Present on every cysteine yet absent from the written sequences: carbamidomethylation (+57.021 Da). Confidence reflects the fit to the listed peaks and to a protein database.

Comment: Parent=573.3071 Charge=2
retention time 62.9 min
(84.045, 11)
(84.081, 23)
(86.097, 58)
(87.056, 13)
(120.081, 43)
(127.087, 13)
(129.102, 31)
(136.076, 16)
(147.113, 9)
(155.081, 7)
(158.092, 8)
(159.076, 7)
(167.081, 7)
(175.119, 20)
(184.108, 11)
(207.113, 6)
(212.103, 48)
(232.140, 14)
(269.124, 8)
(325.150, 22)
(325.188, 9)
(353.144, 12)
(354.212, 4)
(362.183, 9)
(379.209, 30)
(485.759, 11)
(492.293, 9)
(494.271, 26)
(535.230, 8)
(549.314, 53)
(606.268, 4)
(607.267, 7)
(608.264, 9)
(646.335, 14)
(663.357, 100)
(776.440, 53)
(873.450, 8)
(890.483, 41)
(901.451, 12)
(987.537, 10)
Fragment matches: 175.119 y1 +R, 232.140 y2 +G, 379.209 y3 +F, 492.293 y4 +I, 549.314 y5 +G, 663.357 y6 +N, 776.440 y7 +L, 890.483 y8 +N, 987.537 y9 +P, 494.271 y9(2+), 159.076 b2 +TG, 158.092 y1-17, 362.183 y3-17, 646.335 y6-17, 873.450 y8-17, 485.759 y9-17(2+), 353.144 b4-17, 127.087 internal-GP-28, 155.081 internal-GP, 184.108 internal-PN-28, 212.103 internal-PN, 269.124 internal-GPN, 325.188 internal-PNL, 86.097 immonium L/I, 87.056 immonium N, 120.081 immonium F
Proposed peptide: TGPNLNGIFGR
ID confidence: 0.99
Modifications: none
Chemical formula: C50H80N16O15
Monoisotopic mass: 1144.5989 Da
Intensity explained: 79%
Backbone bonds with an ion: 9 of 10
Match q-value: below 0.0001
Protein's organism: Dreissena polymorpha
Stretches of unproven order: T1-G2

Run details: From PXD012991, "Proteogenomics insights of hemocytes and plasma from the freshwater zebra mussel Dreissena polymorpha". Species sampled: Dreissena polymorpha. The enzyme used for digestion was trypsin. The measurements were made on Q Exactive.